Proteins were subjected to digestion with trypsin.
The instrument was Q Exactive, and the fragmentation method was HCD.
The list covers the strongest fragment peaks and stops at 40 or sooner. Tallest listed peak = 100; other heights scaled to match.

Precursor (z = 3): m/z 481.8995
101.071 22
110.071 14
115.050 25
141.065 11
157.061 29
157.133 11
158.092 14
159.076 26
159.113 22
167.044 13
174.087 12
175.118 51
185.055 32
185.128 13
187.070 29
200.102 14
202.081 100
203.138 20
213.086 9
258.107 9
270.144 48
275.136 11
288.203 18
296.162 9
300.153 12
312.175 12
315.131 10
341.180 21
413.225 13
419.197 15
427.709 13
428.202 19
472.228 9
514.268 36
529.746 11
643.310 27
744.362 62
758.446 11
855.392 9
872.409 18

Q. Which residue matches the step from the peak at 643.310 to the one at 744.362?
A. Observed difference: 101.052. Matching residue: threonine (T). Residue mass: 101.048.

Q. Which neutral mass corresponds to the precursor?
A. Mass (neutral) 1442.677 Da, computed as (m/z − 1.00728) × 3.

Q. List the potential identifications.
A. SNLADAQTETTHR
Estimated confidence: 99%

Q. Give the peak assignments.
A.
175.12 → y1
312.18 → y2
413.23 → y3
514.27 → y4
643.31 → y5
744.36 → y6
872.41 → y7
472.23 → y8++
529.75 → y9++
202.08 → b2
158.09 → y1-NH3
855.39 → y7-NH3
427.71 → y7-H2O++
428.20 → y7-NH3++
185.06 → b2-NH3
174.09 → a2
157.13 → LA-CO internal
159.08 → AD-CO internal
185.13 → LA internal
187.07 → AD internal
200.10 → AQ internal
258.11 → ADA internal
300.15 → LAD internal
101.07 → imm Q
110.07 → imm H

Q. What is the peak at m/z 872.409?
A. What appears at m/z 872.409 is y7, namely the last 7 residues (QTETTHR), charge 1+.